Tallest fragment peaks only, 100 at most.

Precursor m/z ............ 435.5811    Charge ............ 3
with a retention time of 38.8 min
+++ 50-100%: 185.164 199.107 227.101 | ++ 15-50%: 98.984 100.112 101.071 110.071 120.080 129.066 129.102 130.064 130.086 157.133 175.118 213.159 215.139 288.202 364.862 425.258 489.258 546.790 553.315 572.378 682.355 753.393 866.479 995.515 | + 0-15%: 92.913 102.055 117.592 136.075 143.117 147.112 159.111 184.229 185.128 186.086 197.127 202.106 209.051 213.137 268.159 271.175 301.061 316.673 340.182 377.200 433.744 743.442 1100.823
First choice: IVPELAEQHIR - 99%
Mods: none
Formula: C58H97N17O17
Calculated mass: 1303.7248 Da
Matched intensity: 66%
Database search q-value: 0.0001
Measured neutral mass: 1303.721 Da
Ions assigned:
- imm Q, 101.071
- imm E, 102.055
- imm H, 110.071
- internal-LA-CO, 157.133
- y1+, 175.118
- internal-LA, 185.128
- a2+, 185.164
- internal-VP, 197.127
- internal-PE-CO, 199.107
- y3++, 213.137
- b2+, 213.159
- internal-PE, 227.101
- y2-NH3+, 271.175
- y2+, 288.202
- internal-PEL, 340.182
- y9+++, 364.862
- y6++, 377.200
- y3+, 425.258
- y7++, 433.744
- y8-H2O++, 489.258
- y9++, 546.790
- y4+, 553.315
- y5+, 682.355
- y6+, 753.393
- y7+, 866.479
- y8+, 995.515

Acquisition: Sample source (organism): Nitrospira moscoviensis. Sample conditions: run type: fraction series; strain: M-1; genome: NZ_CP011801.1; material: cells; medium: NOB mineral salts medium with nitrite; setting: membrane bioreactor, steady state; extract: soluble protein fraction, high pH reversed-phase fractionated; fraction: high pH fraction 4. Proteolysis was carried out with trypsin. Acquisition instrument: Q Exactive.